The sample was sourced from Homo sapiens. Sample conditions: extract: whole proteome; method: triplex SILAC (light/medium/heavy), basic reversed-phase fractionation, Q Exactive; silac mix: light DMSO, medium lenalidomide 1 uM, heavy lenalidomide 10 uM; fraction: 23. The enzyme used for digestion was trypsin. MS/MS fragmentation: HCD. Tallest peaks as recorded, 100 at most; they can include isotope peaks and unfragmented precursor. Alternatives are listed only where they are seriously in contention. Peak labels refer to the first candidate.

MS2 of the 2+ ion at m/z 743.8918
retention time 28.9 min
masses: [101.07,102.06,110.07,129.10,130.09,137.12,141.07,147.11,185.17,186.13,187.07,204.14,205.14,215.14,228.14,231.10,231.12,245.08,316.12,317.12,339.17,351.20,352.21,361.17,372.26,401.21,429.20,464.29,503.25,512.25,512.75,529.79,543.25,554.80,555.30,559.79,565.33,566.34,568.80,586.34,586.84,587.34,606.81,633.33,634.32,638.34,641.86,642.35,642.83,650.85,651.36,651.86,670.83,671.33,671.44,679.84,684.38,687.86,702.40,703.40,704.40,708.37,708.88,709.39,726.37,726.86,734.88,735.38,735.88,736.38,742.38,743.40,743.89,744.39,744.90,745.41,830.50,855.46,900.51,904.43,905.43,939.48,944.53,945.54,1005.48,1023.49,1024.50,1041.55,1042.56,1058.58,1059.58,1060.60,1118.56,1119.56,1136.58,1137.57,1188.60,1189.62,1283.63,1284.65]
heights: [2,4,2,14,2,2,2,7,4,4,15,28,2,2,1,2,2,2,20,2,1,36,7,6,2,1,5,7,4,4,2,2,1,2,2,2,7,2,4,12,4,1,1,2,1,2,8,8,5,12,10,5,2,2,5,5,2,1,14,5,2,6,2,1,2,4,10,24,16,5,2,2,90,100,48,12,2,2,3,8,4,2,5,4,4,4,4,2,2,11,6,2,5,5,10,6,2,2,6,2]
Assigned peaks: immonium E 102.06; immonium H 110.07; y1-H2O+ 129.10; y1-NH3+ 130.09; y1+ 147.11; y2-H2O+ 186.13; b2+ 187.07; y2+ 204.14; y2+ isotope 205.14; internal TI 215.14; internal LN 228.14; internal DE 245.08; b3+ 316.12; b3+ isotope 317.12; y3+ 351.20; y3+ isotope 352.21; b4+ 429.20; y4+ 464.29; b9-H2O++ 503.25; b9++ 512.25; y9++ 529.79; b5+ 543.25; b10-H2O++ 559.79; y5+ 565.33; y5+ isotope 566.34; b10++ 568.80; y10++ 586.34; y10++ isotope 586.84; y10++ 2nd isotope 587.34; b11-H2O++ 633.33; y11-H2O++ 641.86; y11-NH3++ 642.35; y11++ 650.85; b12++ 670.83; b12++ isotope 671.33; y6-H2O+ 684.38; y6+ 702.40; y6+ isotope 703.40; y6+ 2nd isotope 704.40; y12++ 708.37; y12++ isotope 708.88; precursor-H2O++ 734.88; precursor-NH3++ 735.38; precursor-NH3++ isotope 735.88; precursor-NH3++ 2nd isotope 736.38; precursor++ 743.89; precursor++ isotope 744.39; precursor++ 2nd isotope 744.90; y7+ 830.50; b8-H2O+ 904.43; b8-H2O+ isotope 905.43; y8+ 944.53; y8+ isotope 945.54; b9-H2O+ 1005.48; b9+ 1023.49; b9+ isotope 1024.50; y9-NH3+ 1041.55; y9+ 1058.58; y9+ isotope 1059.58; b10-H2O+ 1118.56; b10-H2O+ isotope 1119.56; b10+ 1136.58; b11+ 1283.63
Proposed peptide: ADELNNKHTIFGK
Assignment confidence: confident, 99%
Formula: C65H103N19O21
Mass error: +7.7 ppm
Intensity explained: 85%
Bonds covered: 12 of 12
Source protein: Spliceosome-associated protein CWC27 homolog (CWC27, Q6UX04)
Position in protein: 120-132
Taxon: Homo sapiens
Observed mass: 1485.769 Da